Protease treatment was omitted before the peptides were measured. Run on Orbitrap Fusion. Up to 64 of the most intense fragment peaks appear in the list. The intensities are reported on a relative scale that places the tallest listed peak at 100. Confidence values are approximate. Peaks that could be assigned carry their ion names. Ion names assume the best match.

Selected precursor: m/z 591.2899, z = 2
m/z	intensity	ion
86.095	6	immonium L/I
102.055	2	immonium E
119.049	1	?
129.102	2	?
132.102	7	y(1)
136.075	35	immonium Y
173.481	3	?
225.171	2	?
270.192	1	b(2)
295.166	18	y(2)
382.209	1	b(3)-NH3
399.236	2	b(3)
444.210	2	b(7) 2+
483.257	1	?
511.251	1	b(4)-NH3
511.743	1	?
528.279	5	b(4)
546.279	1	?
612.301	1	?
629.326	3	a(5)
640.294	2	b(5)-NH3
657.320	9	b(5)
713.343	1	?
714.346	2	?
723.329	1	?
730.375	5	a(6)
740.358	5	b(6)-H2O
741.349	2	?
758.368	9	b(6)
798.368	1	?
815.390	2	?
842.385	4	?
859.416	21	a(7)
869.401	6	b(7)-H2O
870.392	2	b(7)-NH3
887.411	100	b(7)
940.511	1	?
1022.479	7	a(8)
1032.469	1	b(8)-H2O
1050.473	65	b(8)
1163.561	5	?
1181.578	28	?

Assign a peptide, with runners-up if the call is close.
- RLEEETEYL (0.99)

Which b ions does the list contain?
b2, b3, b4, b5, b6, b7 and b8.